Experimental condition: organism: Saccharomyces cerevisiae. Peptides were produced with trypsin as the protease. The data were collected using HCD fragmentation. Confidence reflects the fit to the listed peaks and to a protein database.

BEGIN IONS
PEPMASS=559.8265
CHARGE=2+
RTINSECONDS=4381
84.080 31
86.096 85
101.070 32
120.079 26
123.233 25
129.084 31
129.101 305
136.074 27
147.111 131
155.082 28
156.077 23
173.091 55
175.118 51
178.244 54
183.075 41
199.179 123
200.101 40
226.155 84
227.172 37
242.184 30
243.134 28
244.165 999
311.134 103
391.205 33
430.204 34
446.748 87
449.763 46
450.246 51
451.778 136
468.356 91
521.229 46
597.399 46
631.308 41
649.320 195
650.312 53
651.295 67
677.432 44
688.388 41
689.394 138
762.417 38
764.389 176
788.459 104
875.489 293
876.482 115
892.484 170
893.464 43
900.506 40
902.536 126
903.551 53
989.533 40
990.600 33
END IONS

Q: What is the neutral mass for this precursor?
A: The neutral mass is 1117.638 Da, from (m/z − 1.00728) × 2.

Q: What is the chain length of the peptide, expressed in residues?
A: Its length is 9 residues.

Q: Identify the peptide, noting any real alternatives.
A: LLKLEYDPK 99%

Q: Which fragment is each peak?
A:
immonium K-NH3: 84.080
immonium L/I: 86.096
y(1)-H2O: 129.101
immonium Y: 136.074
y(1): 147.111
a(2): 199.179
y(2)-H2O: 226.155
b(2): 227.172
internal-LE: 243.134
y(2): 244.165
y(7)^2: 446.748
b(4): 468.356
internal-LEYD: 521.229
b(5): 597.399
y(5): 651.295
y(6): 764.389
b(7): 875.489
y(7): 892.484

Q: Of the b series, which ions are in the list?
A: b2, b4, b5 and b7.